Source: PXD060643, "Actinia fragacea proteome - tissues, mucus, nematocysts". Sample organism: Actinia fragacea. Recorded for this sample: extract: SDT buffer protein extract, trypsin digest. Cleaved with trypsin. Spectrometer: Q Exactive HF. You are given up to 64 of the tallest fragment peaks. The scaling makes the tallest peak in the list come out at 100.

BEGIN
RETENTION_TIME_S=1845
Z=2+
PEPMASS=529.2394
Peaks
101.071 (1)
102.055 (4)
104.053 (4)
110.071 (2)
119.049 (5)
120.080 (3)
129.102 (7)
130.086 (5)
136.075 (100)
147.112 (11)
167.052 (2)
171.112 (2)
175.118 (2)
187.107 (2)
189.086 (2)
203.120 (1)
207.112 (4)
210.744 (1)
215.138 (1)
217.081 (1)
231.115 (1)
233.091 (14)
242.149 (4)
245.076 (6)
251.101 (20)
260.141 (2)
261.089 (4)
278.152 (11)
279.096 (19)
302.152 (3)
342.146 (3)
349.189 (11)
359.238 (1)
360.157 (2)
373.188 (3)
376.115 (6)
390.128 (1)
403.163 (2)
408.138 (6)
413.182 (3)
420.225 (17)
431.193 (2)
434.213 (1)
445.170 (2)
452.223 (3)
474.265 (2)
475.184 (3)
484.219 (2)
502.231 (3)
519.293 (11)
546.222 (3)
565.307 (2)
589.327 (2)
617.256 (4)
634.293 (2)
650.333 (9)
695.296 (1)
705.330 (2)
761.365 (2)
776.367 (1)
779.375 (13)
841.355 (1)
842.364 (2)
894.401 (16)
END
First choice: YDEMVAAMK (prob. 0.99)
Share of listed intensity explained: 80%; Bonds covered: 8 of 8; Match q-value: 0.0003; Protein: 14-3-3-like protein (LOC116304787, A0A6P8IWK4); Position in protein: 20-28; Observed mass: 1056.464 Da
Assigned peaks: y1 (147.112), y2 (278.152), y3 (349.189), y4 (420.225), y5 (519.293), y6 (650.333), y7 (779.375), y8 (894.401), b2 (279.096), b3 (408.138), y1-H2O (129.102), y1-NH3 (130.086), y2-H2O (260.141), y7-H2O (761.365), b2-H2O (261.089), b3-H2O (390.128), a2 (251.101), internal VA (171.112), internal MV-CO (203.120), internal DE-CO (217.081), internal MV (231.115), internal VAA (242.149), internal DE (245.076), internal MVA (302.152), internal EMV-H2O (342.146), internal EMV (360.157), internal MVAA (373.188), internal DEM (376.115), internal EMVA (431.193), internal DEMV (475.184), imm(E) (102.055), imm(M) (104.053), imm(Y) (136.075)